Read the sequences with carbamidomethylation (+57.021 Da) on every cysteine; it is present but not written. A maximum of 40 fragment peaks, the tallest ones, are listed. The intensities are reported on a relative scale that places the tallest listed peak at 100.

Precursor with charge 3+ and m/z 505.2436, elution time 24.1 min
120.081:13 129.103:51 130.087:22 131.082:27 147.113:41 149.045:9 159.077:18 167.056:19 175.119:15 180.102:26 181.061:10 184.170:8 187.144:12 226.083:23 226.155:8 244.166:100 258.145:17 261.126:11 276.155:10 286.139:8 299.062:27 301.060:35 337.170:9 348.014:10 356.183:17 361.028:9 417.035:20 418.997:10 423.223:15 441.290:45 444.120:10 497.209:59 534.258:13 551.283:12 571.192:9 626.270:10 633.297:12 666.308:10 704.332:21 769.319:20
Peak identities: 704.332: y7, 175.119: y1, 534.258: b10²⁺, 633.297: y6, 187.144: a2, 626.270: b5
Suggested sequence: LTHCNIAAEGASNR (prob. 90%)
Chemical formula: C60H100N22O22S
Calculated monoisotopic mass: 1512.7103 Da
Error: -0.9 ppm
Cleavages seen: 5 of 13
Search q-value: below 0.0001
Measured neutral mass: 1512.709 Da
Order not shown by the fragments: L1-N5, I6-A7, E9-G10, A11-N13

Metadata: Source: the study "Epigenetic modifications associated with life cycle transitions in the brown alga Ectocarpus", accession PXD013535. Taxon: Ectocarpus siliculosus. The digesting enzyme was trypsin. MS instrument: Q Exactive HF-X | fragmentation: HCD.